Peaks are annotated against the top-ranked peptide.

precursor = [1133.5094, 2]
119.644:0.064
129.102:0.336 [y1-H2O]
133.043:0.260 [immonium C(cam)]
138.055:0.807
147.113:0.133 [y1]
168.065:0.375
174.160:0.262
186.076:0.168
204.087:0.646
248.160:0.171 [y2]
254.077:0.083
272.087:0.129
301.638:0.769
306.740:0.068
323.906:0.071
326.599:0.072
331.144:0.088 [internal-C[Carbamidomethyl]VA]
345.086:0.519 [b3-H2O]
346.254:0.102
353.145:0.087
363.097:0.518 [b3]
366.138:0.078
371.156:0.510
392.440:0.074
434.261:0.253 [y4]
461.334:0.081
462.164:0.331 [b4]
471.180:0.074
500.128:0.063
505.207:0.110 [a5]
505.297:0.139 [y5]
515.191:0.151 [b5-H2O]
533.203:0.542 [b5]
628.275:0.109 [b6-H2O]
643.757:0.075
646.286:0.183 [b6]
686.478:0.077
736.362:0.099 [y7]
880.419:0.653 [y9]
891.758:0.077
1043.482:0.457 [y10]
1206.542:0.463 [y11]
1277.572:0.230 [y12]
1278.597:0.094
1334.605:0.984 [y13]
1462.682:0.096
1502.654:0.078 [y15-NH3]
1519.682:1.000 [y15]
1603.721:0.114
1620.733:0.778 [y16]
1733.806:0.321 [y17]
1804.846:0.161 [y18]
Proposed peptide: DSC[Carbamidomethyl]VALTGQGAYYGSC[Carbamidomethyl]AASVTK
Certainty: 0.99
Modifications: carbamidomethylation on C3 and carbamidomethylation on C16
Molecular formula: C94H148N26O35S2
Monoisotopic mass: 2265.0042 Da
Precursor error: +0.0 ppm
Explained intensity: 64%
Bonds covered: 15 of 21
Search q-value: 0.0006
Specificity: one end was not made by the enzyme
Order taken from the database: D1-C3, G8-Q9, G14-S15, C16-A17, S19-V20

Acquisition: Source species: Xenopus laevis. Sample conditions: material: calvaria bone (frontoparietal); time: stage NF60 (metamorphic tadpole). The digest was prepared with trypsin. Note that the instrument was Q Exactive HF-X. Where isotope peaks gave a fragment's charge, it was converted to its singly charged m/z.